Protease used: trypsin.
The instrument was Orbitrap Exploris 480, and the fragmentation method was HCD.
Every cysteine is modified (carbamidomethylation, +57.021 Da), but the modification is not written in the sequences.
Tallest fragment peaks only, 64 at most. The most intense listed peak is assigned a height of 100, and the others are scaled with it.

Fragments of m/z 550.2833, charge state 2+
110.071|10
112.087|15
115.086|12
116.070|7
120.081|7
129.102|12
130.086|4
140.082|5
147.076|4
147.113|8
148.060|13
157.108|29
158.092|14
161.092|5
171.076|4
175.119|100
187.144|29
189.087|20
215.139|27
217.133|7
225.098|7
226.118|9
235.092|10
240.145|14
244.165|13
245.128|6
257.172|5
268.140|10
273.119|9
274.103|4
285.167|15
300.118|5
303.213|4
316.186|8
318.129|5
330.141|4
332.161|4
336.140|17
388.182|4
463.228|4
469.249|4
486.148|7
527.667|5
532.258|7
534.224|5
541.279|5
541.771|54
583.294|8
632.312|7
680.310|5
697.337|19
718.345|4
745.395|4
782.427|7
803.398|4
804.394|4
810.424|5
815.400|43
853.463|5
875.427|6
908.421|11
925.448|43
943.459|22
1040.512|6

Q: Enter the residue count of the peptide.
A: The peptide is 9 residues long.

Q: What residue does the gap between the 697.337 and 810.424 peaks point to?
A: Gap 113.087: leucine or isoleucine (L/I), residue mass 113.084.

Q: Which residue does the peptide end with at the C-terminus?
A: Arginine, i.e. R.

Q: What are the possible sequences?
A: RQPSNNLDR (very strong, 99%)

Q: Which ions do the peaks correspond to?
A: 112.09 R-NH3 immonium; 157.11 y1-H2O; 158.09 y1-NH3; 175.12 y1; 226.12 internal-QP; 257.17 a2; 268.14 b2-NH3; 273.12 y2-NH3; 285.17 b2; 463.23 b8++; 469.25 b4; 541.28 p-H2O++; 541.77 p-NH3++; 583.29 b5; 680.31 b6-NH3; 697.34 b6; 718.35 y6; 782.43 a7; 810.42 b7; 815.40 y7; 908.42 b8-NH3; 925.45 b8; 943.46 y8